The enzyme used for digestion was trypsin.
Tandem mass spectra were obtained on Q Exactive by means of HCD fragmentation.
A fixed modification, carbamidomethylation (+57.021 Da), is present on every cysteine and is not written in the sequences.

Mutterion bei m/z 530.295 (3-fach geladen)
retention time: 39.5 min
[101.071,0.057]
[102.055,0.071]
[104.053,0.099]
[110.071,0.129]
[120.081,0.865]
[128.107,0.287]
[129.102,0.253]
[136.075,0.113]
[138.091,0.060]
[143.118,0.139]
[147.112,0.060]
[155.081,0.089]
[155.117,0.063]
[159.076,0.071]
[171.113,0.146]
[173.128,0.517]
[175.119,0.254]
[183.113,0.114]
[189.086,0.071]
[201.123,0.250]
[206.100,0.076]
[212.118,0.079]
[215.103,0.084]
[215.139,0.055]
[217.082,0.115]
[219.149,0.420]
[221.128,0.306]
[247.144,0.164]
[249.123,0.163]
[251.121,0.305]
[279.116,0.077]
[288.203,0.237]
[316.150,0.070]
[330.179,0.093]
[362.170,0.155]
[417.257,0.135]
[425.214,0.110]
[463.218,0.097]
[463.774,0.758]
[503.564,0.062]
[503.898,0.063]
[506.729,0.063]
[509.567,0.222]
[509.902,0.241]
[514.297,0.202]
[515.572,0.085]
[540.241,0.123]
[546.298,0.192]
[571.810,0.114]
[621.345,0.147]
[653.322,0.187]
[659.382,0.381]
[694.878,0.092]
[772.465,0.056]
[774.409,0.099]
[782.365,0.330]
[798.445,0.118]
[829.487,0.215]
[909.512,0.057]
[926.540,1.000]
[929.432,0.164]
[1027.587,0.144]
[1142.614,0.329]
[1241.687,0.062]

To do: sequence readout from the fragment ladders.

A precursor at m/z 530.295 with charge 3+ means a neutral mass of 1587.863 Da.

y ions in order from the C-terminus, measured from water plus a proton (19.018):
y1 147.112: +128.094 = K
y3 417.257: +270.145 = a gap (could be N + R, in either order)
y4 546.298: +129.041 = E
y5 659.382: +113.084 = L/I
y6 772.465: +113.083 = L/I
y7 829.487: +57.022 = G
y8 926.540: +97.053 = P
y9 1027.587: +101.047 = T
y10 1142.614: +115.027 = D
y11 1241.687: +99.073 = V
What remains between the final y ion and the whole peptide (MH+)? 347.18 = unidentified residues

From these steps alone: {347.18}VDTPGLLE{270.145}K. Mass does not tell L from I, so L stands for either.

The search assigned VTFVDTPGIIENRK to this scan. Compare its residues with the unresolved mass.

VTF accounts for the 347.18 gap (calc. 347.185).
NR accounts for the 270.145 gap (calc. 270.144).
Total: 1587.862 Da calculated, 1587.863 Da from the precursor.

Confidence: 0.99
Fragment matches:
E immonium 102.055
F immonium 120.081
y(1)-H2O 129.102
internal GI-CO 143.118
y(1) 147.112
internal PG 155.081
internal GI 171.113
a(2) 173.128
b(2)-H2O 183.113
internal DT-CO 189.086
b(2) 201.123
internal VD 215.103
internal DT 217.082
internal FV-CO 219.149
internal TF-CO 221.128
internal FV 247.144
internal TF 249.123
internal VDT 316.150
b(3)-H2O 330.179
internal FVD 362.170
y(3) 417.257
internal TFVD 463.218
y(8)++ 463.774
y(9)++ 514.297
y(4) 546.298
y(10)++ 571.810
y(11)++ 621.345
y(5) 659.382
y(12)++ 694.878
y(6) 772.465
y(7) 829.487
y(8)-NH3 909.512
y(8) 926.540
y(9) 1027.587
y(10) 1142.614
y(11) 1241.687